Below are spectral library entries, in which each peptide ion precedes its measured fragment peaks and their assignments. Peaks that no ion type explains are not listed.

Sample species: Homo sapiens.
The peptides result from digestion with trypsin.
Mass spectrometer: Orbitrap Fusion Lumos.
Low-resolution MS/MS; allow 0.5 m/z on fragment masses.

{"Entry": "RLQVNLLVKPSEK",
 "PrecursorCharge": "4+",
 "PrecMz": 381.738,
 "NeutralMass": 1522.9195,
 "mass_to_charge": [129.1,147.0,242.1,258.0,270.1,276.1,370.1,398.1,399.1,442.1,460.1,497.1],
 "intensity": [100.00,30.49,17.77,11.99,47.39,15.69,17.37,43.85,12.02,17.87,47.36,15.10],
 "ion": ["a1 or y1-H2O","y1","a2","y2-H2O","b2","y2","a3","b3","b3 iso1","y4-H2O","y4","b4"]}
Certainty: 0.99

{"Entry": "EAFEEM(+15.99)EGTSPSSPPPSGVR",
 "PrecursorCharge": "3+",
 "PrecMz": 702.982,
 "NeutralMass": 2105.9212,
 "mass_to_charge": [175.1,183.0,201.1,274.0,314.1,355.2,515.1,612.3,709.3,710.3,796.2,980.4],
 "intensity": [63.62,28.71,33.77,25.37,26.83,83.49,59.50,100.00,91.82,50.13,37.25,57.47],
 "ion": ["y1","b2-H2O","b2","y2","y3-NH3","y7^2+","y5","y6","y7","y7 iso1","y8","y10"]}
Certainty: 0.99

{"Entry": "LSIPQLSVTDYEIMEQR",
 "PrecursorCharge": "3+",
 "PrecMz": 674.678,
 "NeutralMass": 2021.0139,
 "mass_to_charge": [136.0,157.0,175.0,201.1,286.0,296.0,303.0,411.1,432.0,470.2,539.2,563.2,564.1,634.3,652.3,742.2,805.2,968.3],
 "intensity": [100.00,20.68,46.46,37.77,18.48,26.98,38.43,19.51,45.97,19.01,22.36,70.75,23.69,18.84,18.70,29.03,48.88,43.24],
 "ion": ["Imm-Y","y1-H2O","y1","b2","y2-NH3 or a3","b3-H2O","y2","b4","y3","b9^2+","b5","y4","y4 iso1","b6-H2O","b6","y12^2+","y6","y7"]}
Certainty: 0.99